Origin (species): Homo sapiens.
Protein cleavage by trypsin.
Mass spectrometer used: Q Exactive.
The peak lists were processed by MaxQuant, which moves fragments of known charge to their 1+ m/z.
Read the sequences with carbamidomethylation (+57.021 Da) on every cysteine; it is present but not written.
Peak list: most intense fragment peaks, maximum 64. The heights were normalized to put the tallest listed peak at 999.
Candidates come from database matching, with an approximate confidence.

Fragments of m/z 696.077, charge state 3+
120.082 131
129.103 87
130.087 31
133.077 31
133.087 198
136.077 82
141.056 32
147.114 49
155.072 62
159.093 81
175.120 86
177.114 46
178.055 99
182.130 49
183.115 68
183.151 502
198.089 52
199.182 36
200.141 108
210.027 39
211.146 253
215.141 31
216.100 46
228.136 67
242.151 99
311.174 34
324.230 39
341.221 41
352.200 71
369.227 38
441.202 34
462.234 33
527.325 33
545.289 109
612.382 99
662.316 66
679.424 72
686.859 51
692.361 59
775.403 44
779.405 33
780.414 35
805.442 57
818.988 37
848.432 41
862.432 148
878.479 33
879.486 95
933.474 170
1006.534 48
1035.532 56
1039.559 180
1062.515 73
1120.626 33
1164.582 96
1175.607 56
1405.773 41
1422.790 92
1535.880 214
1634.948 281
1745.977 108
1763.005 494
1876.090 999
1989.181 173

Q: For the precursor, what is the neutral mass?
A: M = (m/z − 1.00728) × 3 = 2085.209 Da.

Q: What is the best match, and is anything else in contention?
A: PILQVINIRPITTGNSPPR (0.99)

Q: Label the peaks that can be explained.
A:
- y1, 175.120
- y3, 369.227
- y10, 1039.559
- y13, 1422.790
- y14, 1535.880
- y15, 1634.948
- y16, 1763.005
- y17, 1876.090
- y18, 1989.181
- b2, 211.146
- b3, 324.230
- y3-NH3, 352.200
- y13-NH3, 1405.773
- y16-NH3, 1745.977
- a2, 183.151
- internal-QV-CO, 200.141
- internal-IT, 215.141
- internal-QV, 228.136
- internal-LQ, 242.151
- internal-LQV, 341.221

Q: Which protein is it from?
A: Replication protein A 70 kDa DNA-binding subunit (RPA1, P27694), residues 23 to 41.